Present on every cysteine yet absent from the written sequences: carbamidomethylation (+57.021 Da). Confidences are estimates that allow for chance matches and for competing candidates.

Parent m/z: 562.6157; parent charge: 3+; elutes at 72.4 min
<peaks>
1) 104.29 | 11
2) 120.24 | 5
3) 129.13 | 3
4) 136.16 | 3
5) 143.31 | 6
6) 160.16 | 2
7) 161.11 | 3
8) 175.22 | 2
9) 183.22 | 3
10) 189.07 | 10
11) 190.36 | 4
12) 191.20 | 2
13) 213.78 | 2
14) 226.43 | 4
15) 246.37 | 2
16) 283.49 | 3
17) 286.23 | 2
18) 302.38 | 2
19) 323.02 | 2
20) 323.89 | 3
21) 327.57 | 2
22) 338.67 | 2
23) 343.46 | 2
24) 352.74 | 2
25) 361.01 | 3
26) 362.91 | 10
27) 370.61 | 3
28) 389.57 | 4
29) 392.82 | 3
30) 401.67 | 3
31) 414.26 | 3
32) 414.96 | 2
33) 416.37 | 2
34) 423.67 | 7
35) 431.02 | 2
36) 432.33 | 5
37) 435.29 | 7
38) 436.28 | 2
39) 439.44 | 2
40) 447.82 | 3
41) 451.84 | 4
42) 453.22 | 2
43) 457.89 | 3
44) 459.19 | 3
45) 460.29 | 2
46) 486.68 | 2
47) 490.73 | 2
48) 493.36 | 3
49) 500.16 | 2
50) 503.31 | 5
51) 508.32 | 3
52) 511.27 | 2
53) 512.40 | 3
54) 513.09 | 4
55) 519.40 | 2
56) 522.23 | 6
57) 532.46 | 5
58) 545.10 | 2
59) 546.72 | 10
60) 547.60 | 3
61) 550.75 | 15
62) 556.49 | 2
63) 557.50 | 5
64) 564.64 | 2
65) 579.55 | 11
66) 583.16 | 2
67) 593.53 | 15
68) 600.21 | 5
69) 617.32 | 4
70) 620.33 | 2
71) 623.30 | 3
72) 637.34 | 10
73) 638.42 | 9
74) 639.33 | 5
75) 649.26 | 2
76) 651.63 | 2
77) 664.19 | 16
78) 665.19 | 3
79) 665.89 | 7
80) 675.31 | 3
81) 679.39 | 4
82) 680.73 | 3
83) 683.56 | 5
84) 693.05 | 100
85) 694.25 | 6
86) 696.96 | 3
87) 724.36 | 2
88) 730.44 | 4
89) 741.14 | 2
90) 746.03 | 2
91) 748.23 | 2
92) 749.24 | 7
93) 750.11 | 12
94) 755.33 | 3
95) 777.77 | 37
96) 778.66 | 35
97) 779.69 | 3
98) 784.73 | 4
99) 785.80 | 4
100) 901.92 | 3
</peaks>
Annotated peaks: -
Best match: no confident match

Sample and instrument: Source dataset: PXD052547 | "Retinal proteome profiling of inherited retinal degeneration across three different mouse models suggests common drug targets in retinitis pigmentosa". The biological material was derived from Mus musculus. The study profiles the retinal proteome of three inherited retinal degeneration mouse models (rd10, RhoP23H/WT and Rpe65 knockout) against age- and sex-matched wild-type mice to find shared disease pathways and drug targets in retinitis pigmentosa. Cohorts were raised at two institutions and measured in three facilities with data-dependent or data-independent acquisition. The runs here are P23H heterozygous retinas from one data-dependent acquisition cohort. Sample details: material: retina; genotype: RhoP23H/WT heterozygous; health: retinitis pigmentosa model (autosomal dominant). Proteins were proteolysed with trypsin. Instrument: Orbitrap Fusion Lumos (fragmentation by HCD). Expect fragment mass errors of up to 0.5 m/z.